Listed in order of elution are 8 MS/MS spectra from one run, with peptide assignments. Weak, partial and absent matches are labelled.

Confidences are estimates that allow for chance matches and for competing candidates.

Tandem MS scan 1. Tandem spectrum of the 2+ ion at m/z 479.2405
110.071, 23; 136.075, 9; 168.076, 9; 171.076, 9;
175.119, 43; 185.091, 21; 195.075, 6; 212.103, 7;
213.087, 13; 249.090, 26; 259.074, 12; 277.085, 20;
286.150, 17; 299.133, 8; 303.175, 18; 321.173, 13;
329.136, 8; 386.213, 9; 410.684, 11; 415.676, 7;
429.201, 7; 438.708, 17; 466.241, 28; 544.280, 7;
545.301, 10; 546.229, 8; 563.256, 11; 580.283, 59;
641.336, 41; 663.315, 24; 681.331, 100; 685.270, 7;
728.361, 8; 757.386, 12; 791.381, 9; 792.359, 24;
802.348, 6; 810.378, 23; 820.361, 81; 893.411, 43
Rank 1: AGTSPGTPNR
Match confidence: 90%
Mods: none; Mass error: -1.2 ppm; Share of listed intensity explained: 17%; Order not shown by the fragments: A1-T3, G6-T7, P8-N9
Marked peaks: y1 = 175.119; y3 = 386.213; y5 = 544.280; y6 = 641.336; y6(2+) = 321.173; y7 = 728.361; b3-18 = 212.103; b4-18 = 299.133

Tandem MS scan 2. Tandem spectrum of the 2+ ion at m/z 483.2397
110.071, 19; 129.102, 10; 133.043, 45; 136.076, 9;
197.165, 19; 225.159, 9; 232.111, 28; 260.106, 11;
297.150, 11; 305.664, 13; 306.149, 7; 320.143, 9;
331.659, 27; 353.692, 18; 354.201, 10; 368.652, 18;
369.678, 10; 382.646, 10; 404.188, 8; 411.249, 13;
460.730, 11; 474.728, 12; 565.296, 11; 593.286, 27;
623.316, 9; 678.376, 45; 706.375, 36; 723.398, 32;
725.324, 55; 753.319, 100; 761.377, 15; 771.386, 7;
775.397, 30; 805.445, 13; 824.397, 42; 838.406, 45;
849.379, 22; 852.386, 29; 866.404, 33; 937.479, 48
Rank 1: no confident match

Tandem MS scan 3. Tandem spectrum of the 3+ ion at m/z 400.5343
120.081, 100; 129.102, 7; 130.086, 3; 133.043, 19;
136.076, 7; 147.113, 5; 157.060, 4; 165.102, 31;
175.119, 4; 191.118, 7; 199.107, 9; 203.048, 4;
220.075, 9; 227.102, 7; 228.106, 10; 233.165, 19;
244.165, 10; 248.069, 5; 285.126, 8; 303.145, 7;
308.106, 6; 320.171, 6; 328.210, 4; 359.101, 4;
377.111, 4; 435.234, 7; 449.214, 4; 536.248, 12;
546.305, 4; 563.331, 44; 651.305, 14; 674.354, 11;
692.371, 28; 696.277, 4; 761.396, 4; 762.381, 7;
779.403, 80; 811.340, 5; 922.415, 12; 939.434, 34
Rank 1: unidentified

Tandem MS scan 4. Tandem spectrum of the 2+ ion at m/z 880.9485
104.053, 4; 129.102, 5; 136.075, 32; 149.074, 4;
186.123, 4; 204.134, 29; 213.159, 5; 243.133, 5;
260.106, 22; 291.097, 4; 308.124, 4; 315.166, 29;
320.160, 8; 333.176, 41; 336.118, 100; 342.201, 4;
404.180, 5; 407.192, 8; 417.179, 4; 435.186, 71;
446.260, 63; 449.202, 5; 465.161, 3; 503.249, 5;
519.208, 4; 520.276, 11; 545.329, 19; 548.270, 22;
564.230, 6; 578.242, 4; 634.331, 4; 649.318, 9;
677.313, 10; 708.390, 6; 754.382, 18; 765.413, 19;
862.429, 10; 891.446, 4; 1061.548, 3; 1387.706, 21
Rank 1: no confident match

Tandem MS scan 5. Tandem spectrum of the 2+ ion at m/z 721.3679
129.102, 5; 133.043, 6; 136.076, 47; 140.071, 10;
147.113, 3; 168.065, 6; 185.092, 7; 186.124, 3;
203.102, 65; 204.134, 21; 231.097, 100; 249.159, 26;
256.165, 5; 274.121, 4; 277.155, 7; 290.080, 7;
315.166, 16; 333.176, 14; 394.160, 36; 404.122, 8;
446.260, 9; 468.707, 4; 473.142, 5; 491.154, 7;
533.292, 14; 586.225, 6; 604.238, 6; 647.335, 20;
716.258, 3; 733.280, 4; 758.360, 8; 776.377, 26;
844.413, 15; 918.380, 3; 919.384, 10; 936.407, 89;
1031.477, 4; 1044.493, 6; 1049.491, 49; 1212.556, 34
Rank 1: no peptide assigned

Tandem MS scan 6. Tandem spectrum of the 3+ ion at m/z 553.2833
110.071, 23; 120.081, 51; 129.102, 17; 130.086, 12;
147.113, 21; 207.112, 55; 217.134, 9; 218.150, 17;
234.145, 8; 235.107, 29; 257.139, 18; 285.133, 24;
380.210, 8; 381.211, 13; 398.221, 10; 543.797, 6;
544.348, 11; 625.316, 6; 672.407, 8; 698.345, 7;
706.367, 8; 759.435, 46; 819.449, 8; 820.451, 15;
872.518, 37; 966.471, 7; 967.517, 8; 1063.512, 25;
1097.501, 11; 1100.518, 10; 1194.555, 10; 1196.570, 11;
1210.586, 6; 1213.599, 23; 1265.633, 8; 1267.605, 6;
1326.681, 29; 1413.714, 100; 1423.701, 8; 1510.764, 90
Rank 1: no confident match

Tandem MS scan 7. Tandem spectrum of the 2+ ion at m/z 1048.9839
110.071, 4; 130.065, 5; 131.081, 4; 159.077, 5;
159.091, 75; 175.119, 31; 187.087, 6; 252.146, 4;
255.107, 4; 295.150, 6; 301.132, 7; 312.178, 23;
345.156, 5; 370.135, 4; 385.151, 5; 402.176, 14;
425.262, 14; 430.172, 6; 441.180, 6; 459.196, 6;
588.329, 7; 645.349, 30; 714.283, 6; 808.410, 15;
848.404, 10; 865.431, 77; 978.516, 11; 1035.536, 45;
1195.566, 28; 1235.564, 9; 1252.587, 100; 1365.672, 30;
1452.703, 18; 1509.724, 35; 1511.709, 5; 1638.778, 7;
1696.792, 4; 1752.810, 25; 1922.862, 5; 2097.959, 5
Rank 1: no reliable match

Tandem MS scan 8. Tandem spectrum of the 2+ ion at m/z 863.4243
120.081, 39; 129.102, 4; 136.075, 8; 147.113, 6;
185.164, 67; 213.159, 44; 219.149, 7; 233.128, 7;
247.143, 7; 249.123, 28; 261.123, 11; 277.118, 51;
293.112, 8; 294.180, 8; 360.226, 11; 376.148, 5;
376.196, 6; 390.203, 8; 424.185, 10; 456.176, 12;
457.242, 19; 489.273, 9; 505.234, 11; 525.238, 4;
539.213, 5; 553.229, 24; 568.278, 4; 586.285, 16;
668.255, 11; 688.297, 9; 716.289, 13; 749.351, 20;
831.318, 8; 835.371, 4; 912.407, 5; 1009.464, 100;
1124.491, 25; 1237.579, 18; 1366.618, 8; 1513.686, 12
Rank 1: no reliable match

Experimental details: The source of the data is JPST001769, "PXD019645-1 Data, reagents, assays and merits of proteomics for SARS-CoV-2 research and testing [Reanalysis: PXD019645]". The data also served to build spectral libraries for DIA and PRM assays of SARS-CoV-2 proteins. Proteins were subjected to digestion with trypsin. Instrument = Orbitrap Fusion Lumos.